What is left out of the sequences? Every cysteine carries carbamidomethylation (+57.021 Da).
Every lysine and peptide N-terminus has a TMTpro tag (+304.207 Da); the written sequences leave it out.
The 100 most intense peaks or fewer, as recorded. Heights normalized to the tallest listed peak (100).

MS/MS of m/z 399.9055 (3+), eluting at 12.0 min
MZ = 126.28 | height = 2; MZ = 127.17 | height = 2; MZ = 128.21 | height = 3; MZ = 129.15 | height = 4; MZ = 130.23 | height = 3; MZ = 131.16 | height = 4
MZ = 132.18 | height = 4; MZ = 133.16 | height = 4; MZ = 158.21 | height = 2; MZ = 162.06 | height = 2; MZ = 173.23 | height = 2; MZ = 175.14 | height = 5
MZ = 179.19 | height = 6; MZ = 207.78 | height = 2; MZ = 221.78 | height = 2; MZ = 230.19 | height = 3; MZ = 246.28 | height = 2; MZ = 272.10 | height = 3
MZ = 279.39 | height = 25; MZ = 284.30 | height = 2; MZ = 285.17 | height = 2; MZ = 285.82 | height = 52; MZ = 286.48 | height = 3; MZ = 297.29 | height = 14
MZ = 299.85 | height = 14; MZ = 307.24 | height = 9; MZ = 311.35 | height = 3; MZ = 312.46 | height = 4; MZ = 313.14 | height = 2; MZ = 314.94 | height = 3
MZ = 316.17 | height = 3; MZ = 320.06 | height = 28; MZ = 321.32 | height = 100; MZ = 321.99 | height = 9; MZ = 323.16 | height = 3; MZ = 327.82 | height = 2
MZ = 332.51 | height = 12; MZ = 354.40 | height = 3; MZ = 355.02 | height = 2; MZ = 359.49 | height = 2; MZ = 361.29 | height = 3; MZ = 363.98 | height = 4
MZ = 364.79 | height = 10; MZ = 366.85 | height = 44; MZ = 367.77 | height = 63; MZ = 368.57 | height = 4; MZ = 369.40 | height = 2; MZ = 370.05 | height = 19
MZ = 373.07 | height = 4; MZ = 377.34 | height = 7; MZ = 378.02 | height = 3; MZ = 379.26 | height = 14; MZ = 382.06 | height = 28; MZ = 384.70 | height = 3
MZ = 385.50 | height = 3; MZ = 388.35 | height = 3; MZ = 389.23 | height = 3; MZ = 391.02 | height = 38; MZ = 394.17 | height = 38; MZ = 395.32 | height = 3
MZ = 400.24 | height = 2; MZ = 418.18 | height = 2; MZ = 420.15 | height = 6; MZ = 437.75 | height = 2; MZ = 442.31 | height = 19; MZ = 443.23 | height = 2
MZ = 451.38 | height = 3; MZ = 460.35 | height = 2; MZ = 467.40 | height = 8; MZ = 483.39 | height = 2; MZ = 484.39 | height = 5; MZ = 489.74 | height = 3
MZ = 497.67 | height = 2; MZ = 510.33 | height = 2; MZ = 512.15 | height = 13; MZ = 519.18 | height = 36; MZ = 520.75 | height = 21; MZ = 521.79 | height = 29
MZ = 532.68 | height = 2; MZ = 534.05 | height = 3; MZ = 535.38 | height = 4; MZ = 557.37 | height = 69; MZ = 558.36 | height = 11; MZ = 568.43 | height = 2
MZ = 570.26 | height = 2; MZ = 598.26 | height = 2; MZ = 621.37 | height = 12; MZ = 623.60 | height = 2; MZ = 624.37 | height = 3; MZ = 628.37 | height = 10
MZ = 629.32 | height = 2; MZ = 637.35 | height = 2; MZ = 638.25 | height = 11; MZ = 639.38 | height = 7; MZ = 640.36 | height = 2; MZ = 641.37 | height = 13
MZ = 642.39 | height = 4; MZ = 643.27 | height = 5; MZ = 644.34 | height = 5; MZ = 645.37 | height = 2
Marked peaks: 175.14 [y1] | 246.28 [y2] | 460.35 [y4] | 557.37 [y5] | 279.39 [y5 2+] | 628.37 [y6] | 442.31 [b1] | 285.82 [b2 2+] | 641.37 [b3] | 321.32 [b3 2+] | 512.15 [b7 2+] | 370.05 [b4 2+ or y7-H2O 2+] | 394.17 [precursor-H2O 3+] | 443.23 [b1 13C] | 558.36 [y5 13C] | 629.32 [y6 13C] | 642.39 [b3 13C]
Candidate: HQAPTIAR - confident
Modified residues: only the fixed ones
Theoretical neutral mass: 1196.6950 Da
Cleavages seen: 6 of 7
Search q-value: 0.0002
Protein: Dolichol kinase (DOLK, Q9UPQ8)
Organism: Homo sapiens

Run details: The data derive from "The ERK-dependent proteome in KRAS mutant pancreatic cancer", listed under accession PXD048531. organism=Homo sapiens. Urea lysis, reduction/alkylation, LysC/trypsin digestion, TMTpro 16-plex labelling, high-pH RP fractionation (24 proteome fractions; Fe-NTA then TiO2 phosphoenrichment), nanoLC C18 120 min on Orbitrap Fusion Lumos, SPS-MS3 for proteome, HCD MS2 for phosphoproteome. Conditions of this sample: material: cultured cells; health: pancreatic ductal adenocarcinoma (KRAS mutant); extract: total peptides (global proteome); multiplexed conditions: SCH772984 1 uM vs vehicle (DMSO), 1 h and 24 h; fraction: 16. The enzyme used for digestion was trypsin. For these measurements the instrument was Orbitrap Fusion Lumos and fragmentation was done by CID. MS2 resolution: low (0.5 m/z tolerance).